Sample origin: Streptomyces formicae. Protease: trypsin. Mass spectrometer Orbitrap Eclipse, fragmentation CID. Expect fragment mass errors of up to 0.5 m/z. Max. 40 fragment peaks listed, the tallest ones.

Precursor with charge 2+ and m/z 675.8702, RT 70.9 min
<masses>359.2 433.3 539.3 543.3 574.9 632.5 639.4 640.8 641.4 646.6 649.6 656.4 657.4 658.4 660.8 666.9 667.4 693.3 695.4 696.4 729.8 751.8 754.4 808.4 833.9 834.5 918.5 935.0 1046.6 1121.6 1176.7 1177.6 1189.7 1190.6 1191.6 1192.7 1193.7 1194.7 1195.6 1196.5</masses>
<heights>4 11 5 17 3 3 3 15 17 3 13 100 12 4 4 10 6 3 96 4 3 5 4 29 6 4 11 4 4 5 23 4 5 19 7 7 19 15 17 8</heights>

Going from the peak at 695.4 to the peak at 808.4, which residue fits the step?
They sit 113.0 apart, and that matches leucine or isoleucine (L/I) (residue mass 113.1).

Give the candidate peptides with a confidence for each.
(+304.21)-QFDIPGVDR 0.99

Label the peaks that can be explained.
543.3 y5, 656.4 y6, 918.5 y8, 433.3 b1, 695.4 b3, 808.4 b4, 1176.7 b8, 639.4 y6-NH3, 754.4 y7-NH3, 666.9 prec-H2O++, 657.4 y6 isotope, 696.4 b3 isotope, 1177.6 b8 isotope

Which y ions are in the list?
y5, y6 and y8.

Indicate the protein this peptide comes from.
NADH dehydrogenase (KY5_0937, A0A291Q392), residues 116 to 124.